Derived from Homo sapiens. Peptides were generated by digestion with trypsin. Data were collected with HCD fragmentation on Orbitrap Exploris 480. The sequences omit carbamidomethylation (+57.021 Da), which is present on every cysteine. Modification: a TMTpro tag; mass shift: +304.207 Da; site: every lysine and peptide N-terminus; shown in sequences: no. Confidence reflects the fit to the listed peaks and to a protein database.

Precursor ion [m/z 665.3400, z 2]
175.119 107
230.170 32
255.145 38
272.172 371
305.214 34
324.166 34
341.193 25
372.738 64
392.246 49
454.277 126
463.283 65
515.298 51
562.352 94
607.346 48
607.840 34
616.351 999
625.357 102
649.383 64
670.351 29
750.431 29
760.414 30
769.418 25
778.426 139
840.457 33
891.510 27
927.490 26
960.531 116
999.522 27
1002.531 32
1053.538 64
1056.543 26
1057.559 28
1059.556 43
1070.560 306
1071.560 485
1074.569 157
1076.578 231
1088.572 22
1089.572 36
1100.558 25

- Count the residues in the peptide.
  Its length is 9 residues.

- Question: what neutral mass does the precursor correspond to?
  The expression (m/z − 1.00728) × 2 evaluates to 1328.665 Da.

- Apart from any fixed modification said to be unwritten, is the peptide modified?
  Yes, it bears phosphorylation on S7.

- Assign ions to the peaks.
  175.119 → y1
255.145 → y2-NH3
272.172 → y2
305.214 → whole tag
341.193 → y3-H3PO4
392.246 → b1
454.277 → y4-H3PO4
463.283 → b2
562.352 → b3
616.351 → parent-H3PO4++
649.383 → b4
670.351 → y6-H3PO4
750.431 → a5
760.414 → b5-H2O
769.418 → y7-H3PO4
778.426 → b5
840.457 → y8-H3PO4
891.510 → b6
960.531 → b7-H3PO4

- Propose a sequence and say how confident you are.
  {"SAVSELS[Phospho]PR": "near certain"}

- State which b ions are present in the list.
  b1, b2, b3, b4, b5 and b6.

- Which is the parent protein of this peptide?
  Thyroid hormone receptor-associated protein 3 (THRAP3, Q9Y2W1), residues 237 to 245.

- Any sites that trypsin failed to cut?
  None.

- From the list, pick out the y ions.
  y1 and y2.